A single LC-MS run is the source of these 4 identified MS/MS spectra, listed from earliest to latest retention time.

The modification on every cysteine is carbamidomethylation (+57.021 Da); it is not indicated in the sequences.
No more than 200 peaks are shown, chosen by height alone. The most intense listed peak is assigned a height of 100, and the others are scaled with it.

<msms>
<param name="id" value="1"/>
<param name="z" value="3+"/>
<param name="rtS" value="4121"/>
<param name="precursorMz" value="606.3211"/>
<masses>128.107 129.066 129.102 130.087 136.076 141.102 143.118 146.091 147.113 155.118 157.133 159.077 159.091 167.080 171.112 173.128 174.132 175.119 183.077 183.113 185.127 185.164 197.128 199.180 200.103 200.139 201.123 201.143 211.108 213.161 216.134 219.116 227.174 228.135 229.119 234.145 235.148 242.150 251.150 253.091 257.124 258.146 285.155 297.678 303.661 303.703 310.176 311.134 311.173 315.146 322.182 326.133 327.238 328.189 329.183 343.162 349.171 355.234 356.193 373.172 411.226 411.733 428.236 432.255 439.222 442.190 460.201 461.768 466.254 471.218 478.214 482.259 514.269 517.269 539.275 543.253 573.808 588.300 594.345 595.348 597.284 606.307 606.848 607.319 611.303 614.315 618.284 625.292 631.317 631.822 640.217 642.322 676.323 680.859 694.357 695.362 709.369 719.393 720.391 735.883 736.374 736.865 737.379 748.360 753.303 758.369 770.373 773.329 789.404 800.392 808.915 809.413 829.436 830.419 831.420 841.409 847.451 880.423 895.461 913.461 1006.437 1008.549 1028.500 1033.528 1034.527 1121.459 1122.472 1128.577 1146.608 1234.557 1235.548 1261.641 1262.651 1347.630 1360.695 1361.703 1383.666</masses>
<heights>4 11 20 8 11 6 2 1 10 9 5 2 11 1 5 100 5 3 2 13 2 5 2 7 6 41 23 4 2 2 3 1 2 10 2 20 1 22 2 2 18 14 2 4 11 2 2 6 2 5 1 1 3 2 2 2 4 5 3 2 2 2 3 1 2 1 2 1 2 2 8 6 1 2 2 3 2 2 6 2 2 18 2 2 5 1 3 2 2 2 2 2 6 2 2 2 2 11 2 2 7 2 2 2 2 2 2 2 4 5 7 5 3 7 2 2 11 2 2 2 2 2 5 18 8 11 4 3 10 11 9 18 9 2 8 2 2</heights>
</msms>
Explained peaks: 147.113 y(1), 234.145 y(2), 349.171 y(3), 478.214 y(4), 303.661 y(5)++, 719.393 y(6), 847.451 y(7), 1033.528 y(8), 517.269 y(8)++, 1146.608 y(9), 573.808 y(9)++, 1261.641 y(10), 680.859 y(11)++, 808.915 y(14)++, 201.123 b(2), 258.146 b(3), 329.183 b(4), 129.102 y(1)-H2O, 130.087 y(1)-NH3, 216.134 y(2)-H2O, 460.201 y(4)-H2O, 588.300 y(5)-H2O, 829.436 y(7)-H2O, 830.419 y(7)-NH3, 735.883 y(12)-H2O++, 736.374 y(12)-NH3++, 183.113 b(2)-H2O, 311.173 b(4)-H2O, 173.128 a(2), 129.066 internal GA, 143.118 internal LG-CO, 171.112 internal LG, 200.103 internal AQ, 229.119 internal DL, 242.150 internal QI, 257.124 internal GAQ, 315.146 internal WQ, 328.189 internal VDL, 343.162 internal QVD, 373.172 internal KED, 514.269 internal VDLW, 543.253 internal DLWQ, 159.091 imm(W), 174.132 a(2) iso1, 235.148 y(2) iso1, 720.391 y(6) iso1, 809.413 y(14)++ iso1, 831.420 y(7)-NH3 iso1, 1034.527 y(8) iso1, 1262.651 y(10) iso1
Top hit: SLGAQVDLWQIKEDSK (99%)
Modified residues: none
Molecular formula: C80H129N21O27
Precursor error: +2.6 ppm
Species: Streptococcus mutans
Order not shown by the fragments: S1-L2
Likely co-fragmented peptide: NIGAIIIDEEHEATYK, charge 3, m/z 605.97; its peaks: 228.135 b(2), 285.155 b(3), 310.176 y(2), 356.193 b(4), 411.226 y(3), 482.259 y(4), 611.303 y(5), 748.360 y(6), 1234.557 y(10)

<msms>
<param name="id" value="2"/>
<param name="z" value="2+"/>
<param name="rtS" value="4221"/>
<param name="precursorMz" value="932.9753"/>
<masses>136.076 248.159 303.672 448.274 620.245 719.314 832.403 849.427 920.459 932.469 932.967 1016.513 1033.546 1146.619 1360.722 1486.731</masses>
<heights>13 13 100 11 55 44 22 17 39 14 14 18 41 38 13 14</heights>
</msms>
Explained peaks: 248.159 y(2), 448.274 y(4), 849.427 y(9), 920.459 y(10), 1033.546 y(11), 1146.619 y(12), 1360.722 y(14), 620.245 b(5), 719.314 b(6), 832.403 b(7), 1016.513 b(9), 932.967 parent++, 136.076 imm(Y)
Top hit: YGFHDVILAGGSEASITK (90%)
Modified residues: none
Molecular formula: C84H129N21O27
Precursor error: -0.3 ppm
Species: Streptococcus mutans
Order not shown by the fragments: Y1-H4, G10-A14, S15-I16, T17-K18

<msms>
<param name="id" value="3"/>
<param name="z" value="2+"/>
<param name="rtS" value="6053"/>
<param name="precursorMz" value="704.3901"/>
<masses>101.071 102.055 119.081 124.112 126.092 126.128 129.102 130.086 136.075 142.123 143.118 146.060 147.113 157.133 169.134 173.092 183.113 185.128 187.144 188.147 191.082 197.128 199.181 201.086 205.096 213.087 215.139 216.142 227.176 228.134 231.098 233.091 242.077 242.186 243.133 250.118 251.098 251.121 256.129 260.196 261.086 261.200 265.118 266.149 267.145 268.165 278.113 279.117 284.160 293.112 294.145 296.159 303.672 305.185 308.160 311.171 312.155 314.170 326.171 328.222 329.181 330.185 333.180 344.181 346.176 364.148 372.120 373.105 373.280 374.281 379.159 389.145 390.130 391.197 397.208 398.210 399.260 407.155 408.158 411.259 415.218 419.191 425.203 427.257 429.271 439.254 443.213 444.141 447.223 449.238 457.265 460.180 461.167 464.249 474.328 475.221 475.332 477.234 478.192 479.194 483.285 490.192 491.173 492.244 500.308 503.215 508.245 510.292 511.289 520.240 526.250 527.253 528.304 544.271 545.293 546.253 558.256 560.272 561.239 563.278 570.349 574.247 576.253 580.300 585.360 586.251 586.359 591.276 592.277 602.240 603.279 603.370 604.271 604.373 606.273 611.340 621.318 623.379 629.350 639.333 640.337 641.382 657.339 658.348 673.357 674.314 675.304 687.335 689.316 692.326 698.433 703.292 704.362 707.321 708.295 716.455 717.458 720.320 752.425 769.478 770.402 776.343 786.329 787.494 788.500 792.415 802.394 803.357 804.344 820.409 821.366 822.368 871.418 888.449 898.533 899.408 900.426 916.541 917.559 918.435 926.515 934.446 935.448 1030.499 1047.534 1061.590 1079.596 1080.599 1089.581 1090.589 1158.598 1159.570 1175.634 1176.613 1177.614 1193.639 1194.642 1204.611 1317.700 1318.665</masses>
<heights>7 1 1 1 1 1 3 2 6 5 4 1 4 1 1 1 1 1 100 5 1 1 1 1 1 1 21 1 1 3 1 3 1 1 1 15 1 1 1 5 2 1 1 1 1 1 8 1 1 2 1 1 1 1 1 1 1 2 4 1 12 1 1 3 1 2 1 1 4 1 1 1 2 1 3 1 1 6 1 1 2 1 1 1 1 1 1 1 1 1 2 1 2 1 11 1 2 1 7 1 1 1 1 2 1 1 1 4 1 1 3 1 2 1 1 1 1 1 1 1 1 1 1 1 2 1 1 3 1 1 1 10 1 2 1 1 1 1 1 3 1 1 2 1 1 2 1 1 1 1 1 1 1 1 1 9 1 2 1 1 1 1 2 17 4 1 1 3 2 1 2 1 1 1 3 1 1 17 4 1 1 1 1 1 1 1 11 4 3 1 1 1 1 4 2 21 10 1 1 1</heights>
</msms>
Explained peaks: 147.113 y(1), 260.196 y(2), 373.280 y(3), 474.328 y(4), 603.370 y(5), 716.455 y(6), 787.494 y(7), 916.541 y(8), 1079.596 y(9), 1193.639 y(10), 215.139 b(2), 329.181 b(3), 492.244 b(4), 692.326 b(6), 934.446 b(8), 129.102 y(1)-H2O, 130.086 y(1)-NH3, 242.186 y(2)-H2O, 585.360 y(5)-H2O, 769.478 y(7)-H2O, 1061.590 y(9)-H2O, 1175.634 y(10)-H2O, 1176.613 y(10)-NH3, 197.128 b(2)-H2O, 311.171 b(3)-H2O, 312.155 b(3)-NH3, 475.221 b(4)-NH3, 603.279 b(5)-H2O, 674.314 b(6)-H2O, 675.304 b(6)-NH3, 187.144 a(2), 464.249 a(4), 157.133 internal AI-CO, 173.092 internal EA-CO, 185.128 internal AI, 199.181 internal LL-CO, 201.086 internal EA, 213.087 internal ET-H2O, 227.176 internal LL, 228.134 internal IN, 231.098 internal ET, 243.133 internal IE, 250.118 internal NY-CO, 265.118 internal YE-CO, 278.113 internal NY, 293.112 internal YE, 296.159 internal EAI-H2O, 314.170 internal EAI, 326.171 internal IET-H2O, 328.222 internal TLL, 344.181 internal IET, 364.148 internal YEA, 389.145 internal NYE-H2O, 391.197 internal INY, 407.155 internal NYE, 415.218 internal AIET, 443.213 internal EAIE, 457.265 internal IETL, 477.234 internal YEAI, 478.192 internal NYEA, 520.240 internal INYE, 102.055 imm(E), 136.075 imm(Y), 188.147 a(2) iso1, 216.142 b(2) iso1, 251.121 internal NY-CO iso1, 261.200 y(2) iso1, 279.117 internal NY iso1, 330.185 b(3) iso1, 374.281 y(3) iso1, 408.158 internal NYE iso1, 475.332 y(4) iso1, 479.194 internal NYEA iso1, 586.359 y(5)-H2O iso1, 604.373 y(5) iso1, 717.458 y(6) iso1, 788.500 y(7) iso1, 935.448 b(8) iso1, 1080.599 y(9) iso1, 1177.614 y(10)-NH3 iso1, 1194.642 y(10) iso1
Top hit: TINYEAIETLLK (99%)
Modified residues: none
Molecular formula: C64H106N14O21
Precursor error: -0.0 ppm
Order not shown by the fragments: T1-I2

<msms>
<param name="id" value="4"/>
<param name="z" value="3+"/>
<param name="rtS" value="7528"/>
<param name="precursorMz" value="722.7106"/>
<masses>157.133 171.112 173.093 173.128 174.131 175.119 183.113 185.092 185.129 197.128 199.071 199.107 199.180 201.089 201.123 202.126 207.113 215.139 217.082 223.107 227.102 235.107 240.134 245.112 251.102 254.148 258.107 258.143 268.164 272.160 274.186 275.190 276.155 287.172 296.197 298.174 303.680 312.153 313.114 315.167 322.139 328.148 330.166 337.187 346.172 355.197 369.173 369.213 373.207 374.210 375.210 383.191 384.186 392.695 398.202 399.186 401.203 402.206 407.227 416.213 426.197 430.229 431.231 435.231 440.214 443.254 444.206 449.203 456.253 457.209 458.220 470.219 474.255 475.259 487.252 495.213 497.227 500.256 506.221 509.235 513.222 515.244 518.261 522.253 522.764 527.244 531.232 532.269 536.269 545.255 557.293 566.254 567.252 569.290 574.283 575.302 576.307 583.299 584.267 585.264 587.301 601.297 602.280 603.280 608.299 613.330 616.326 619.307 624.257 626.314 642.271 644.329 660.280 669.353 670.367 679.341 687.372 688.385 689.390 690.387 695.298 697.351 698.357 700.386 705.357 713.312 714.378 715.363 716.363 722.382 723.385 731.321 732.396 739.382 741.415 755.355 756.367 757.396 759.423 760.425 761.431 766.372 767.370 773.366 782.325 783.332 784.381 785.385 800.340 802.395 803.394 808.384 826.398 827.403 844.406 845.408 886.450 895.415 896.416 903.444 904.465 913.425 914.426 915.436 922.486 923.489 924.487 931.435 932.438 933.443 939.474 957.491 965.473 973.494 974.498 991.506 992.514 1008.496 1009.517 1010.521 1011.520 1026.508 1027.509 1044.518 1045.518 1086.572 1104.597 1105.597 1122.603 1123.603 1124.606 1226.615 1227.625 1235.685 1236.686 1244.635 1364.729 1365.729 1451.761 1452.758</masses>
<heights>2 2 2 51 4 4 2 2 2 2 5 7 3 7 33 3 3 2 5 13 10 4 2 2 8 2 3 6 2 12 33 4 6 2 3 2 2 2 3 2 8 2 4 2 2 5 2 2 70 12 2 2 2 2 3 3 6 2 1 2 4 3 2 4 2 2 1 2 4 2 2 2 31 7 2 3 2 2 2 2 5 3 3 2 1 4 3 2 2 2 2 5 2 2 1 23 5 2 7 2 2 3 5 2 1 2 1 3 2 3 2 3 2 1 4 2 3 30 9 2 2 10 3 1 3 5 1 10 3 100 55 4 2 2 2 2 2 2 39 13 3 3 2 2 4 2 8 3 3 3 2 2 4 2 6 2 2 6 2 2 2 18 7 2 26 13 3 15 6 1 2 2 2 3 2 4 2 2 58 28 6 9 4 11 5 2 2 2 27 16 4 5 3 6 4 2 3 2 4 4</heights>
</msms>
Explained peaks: 276.155 y(2), 373.207 y(3), 474.255 y(4), 575.302 y(5), 688.385 y(6), 759.423 y(7), 922.486 y(8), 1009.517 y(9), 1122.603 y(10), 1235.685 y(11), 1364.729 y(12), 1451.761 y(13), 201.123 b(2), 272.160 b(3), 401.203 b(4), 458.220 b(5), 545.255 b(6), 602.280 b(7), 715.363 b(8), 802.395 b(9), 931.435 b(10), 1044.518 b(11), 1244.635 b(13), 258.143 y(2)-H2O, 355.197 y(3)-H2O, 557.293 y(5)-H2O, 741.415 y(7)-H2O, 991.506 y(9)-H2O, 1104.597 y(10)-H2O, 939.474 y(18)-NH3++, 183.113 b(2)-H2O, 254.148 b(3)-H2O, 383.191 b(4)-H2O, 440.214 b(5)-H2O, 527.244 b(6)-H2O, 584.267 b(7)-H2O, 697.351 b(8)-H2O, 784.381 b(9)-H2O, 913.425 b(10)-H2O, 1026.508 b(11)-H2O, 1226.615 b(13)-H2O, 173.128 a(2), 430.229 a(5), 574.283 a(7), 903.444 a(10), 157.133 internal LA-CO, 171.112 internal GL, 185.129 internal LA, 197.128 internal LT-H2O, 199.071 internal SE-H2O, 199.107 internal TP, 207.113 internal YA-CO, 215.139 internal LT, 217.082 internal SE, 223.107 internal SY-CO, 227.102 internal PE, 235.107 internal YA, 251.102 internal SY, 258.107 internal AEG, 312.153 internal LSE-H2O, 315.167 internal GSGL, 322.139 internal SYA, 328.148 internal TPE, 330.166 internal LSE, 174.131 a(2) iso1, 202.126 b(2) iso1, 374.210 y(3) iso1, 375.210 y(3) iso2, 402.206 b(4) iso1, 431.231 a(5) iso1, 475.259 y(4) iso1, 576.307 y(5) iso1, 585.264 b(7)-H2O iso1, 603.280 b(7) iso1, 689.390 y(6) iso1, 698.357 b(8)-H2O iso1, 716.363 b(8) iso1, 760.425 y(7) iso1, 761.431 y(7) iso2, 785.385 b(9)-H2O iso1, 803.394 b(9) iso1, 914.426 b(10)-H2O iso1, 915.436 b(10)-H2O iso2, 923.489 y(8) iso1, 924.487 y(8) iso2, 932.438 b(10) iso1, 933.443 b(10) iso2, 992.514 y(9)-H2O iso1, 1010.521 y(9) iso1, 1011.520 y(9) iso2, 1027.509 b(11)-H2O iso1, 1045.518 b(11) iso1, 1105.597 y(10)-H2O iso1, 1123.603 y(10) iso1, 1124.606 y(10) iso2, 1227.625 b(13)-H2O iso1, 1236.686 y(11) iso1, 1365.729 y(12) iso1, 1452.758 y(13) iso1
Top hit: SLAEGSGLSEIISYALTTPEK (99%)
Modified residues: none
Molecular formula: C95H156N22O35
Precursor error: -0.2 ppm
Species: Streptococcus mutans
Order not shown by the fragments: S1-L2, E20-K21

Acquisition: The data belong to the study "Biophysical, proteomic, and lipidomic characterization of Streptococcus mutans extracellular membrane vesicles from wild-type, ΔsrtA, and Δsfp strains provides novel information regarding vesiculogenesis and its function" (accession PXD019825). Biological source: Streptococcus mutans serotype C. Sample conditions: material: cytoplasmic membrane; medium: Terleckyj defined medium; genotype: wild type. Proteins were digested with trypsin. Instrument used: Q Exactive HF.